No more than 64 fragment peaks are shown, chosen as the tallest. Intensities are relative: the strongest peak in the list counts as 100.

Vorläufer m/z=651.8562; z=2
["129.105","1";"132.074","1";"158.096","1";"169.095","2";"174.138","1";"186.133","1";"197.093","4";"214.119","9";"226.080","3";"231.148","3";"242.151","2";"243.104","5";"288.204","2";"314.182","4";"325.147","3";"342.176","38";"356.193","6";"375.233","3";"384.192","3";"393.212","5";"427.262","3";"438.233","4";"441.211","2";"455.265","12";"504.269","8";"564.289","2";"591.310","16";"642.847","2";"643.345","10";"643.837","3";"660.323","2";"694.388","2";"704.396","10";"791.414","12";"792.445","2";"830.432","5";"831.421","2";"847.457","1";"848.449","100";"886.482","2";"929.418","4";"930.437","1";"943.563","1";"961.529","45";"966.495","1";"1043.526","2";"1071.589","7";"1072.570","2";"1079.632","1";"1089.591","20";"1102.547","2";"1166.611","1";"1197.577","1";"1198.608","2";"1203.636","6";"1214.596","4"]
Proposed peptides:
  VNQIGSLSESIR (0.99)
Modified residues: none; Theoretical neutral mass: 1301.6939 Da; Matched intensity: 83%; Bond coverage: 10 of 11; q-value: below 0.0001; Observed mass: 1301.698 Da
Peaks accounted for: y8 848.449, y9 961.529, b3 342.176, y10 1089.591, y5 591.310, y7 791.414, b4 455.265, p-NH3^2+ 643.345, y6 704.396, b2 214.119, y4 504.269, y10-H2O 1071.589, y11 1203.636, internal NQI 356.193, y8-H2O 830.432, b4-NH3 438.233, b2-NH3 197.093, a3 314.182, b3-NH3 325.147, y3 375.233, internal QI 242.151, p-H2O^2+ 642.847, b7-H2O 694.388, y8-NH3 831.421, y2 288.204, y10-NH3 1072.570

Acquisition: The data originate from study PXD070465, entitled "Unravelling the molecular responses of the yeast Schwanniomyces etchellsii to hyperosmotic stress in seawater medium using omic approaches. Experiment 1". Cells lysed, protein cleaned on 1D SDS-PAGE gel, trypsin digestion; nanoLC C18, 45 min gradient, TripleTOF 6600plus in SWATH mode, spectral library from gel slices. Sample details: organism: Schwanniomyces etchellsii; strain: CECT 11406; material: yeast cells. Cleavage enzyme: trypsin. MS/MS acquired on TripleTOF 6600+.